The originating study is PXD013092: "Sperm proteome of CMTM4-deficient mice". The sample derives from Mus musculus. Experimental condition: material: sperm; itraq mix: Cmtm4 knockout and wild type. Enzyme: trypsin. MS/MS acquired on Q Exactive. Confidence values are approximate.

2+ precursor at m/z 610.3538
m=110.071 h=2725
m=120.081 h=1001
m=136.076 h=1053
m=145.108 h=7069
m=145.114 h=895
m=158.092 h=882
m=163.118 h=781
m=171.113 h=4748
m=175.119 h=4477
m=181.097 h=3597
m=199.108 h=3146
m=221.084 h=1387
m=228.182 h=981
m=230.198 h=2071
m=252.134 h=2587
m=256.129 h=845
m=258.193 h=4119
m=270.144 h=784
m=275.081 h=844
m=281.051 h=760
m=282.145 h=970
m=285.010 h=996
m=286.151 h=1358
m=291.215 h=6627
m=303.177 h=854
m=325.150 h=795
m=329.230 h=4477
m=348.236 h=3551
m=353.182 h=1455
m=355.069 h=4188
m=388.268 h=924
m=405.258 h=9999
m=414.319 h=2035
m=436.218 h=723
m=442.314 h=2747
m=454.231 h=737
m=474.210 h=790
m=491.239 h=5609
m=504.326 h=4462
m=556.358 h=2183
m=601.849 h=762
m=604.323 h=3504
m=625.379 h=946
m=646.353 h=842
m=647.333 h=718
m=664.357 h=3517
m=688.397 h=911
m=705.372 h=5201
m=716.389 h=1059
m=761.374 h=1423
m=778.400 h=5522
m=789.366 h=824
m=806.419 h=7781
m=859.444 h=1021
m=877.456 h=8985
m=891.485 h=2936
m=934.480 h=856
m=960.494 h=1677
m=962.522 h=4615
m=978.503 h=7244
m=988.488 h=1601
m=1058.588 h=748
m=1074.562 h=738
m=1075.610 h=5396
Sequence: (itraq4)-LALNC(cam)VGGK(itraq4) (confidence 0.99)
Modified residues: an iTRAQ 4-plex tag on the N-terminus, carbamidomethylation on C5 and an iTRAQ 4-plex tag on K9
Calculated mass: 1218.6998 Da
Error: -5.5 ppm
Bond coverage: 8 of 8
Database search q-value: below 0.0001
Taxon: Mus musculus
Measured neutral mass: 1218.693 Da
Order not shown by the fragments: none
Ions assigned:
- 145.108: tag ion
- 230.198: a1
- 258.193: b1
- 291.215: y1
- 329.230: b2
- 348.236: y2
- 405.258: y3
- 414.319: a3
- 442.314: b3
- 504.326: y4
- 556.358: b4
- 601.849: p-17^2
- 647.333: y5-17
- 664.357: y5
- 688.397: a5
- 716.389: b5
- 761.374: y6-17
- 778.400: y6
- 891.485: y7
- 962.522: y8